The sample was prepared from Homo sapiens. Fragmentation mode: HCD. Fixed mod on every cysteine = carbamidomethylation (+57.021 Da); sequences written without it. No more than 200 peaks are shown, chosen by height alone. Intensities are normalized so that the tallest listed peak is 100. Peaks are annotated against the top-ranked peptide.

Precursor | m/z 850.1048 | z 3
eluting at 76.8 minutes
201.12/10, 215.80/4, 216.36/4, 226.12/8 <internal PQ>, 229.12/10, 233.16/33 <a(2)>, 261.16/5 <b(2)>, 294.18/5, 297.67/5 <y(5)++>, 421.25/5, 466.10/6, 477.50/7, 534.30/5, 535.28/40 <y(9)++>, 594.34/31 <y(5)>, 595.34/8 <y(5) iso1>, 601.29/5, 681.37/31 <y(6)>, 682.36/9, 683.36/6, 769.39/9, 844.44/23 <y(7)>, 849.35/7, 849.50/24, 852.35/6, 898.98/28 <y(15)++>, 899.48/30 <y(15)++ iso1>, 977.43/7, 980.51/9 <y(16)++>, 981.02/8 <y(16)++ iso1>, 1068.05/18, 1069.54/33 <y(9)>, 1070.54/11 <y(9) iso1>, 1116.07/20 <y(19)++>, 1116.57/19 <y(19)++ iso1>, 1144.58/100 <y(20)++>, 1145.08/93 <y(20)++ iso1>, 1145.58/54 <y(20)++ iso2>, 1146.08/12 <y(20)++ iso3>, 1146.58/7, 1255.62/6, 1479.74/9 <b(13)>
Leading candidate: FLGPSSYPRPLTYPQYSPPQPR (90%)
Molecular formula: C120H174N30O32
Protein: Fos-related antigen 1 (FOSL1, P15407)
Species: Homo sapiens
Precursor neutral mass: 2547.293 Da
Residues the ladder does not order: F1-L2, P4-S6, P8-Y13, P14-Q15, P18-R22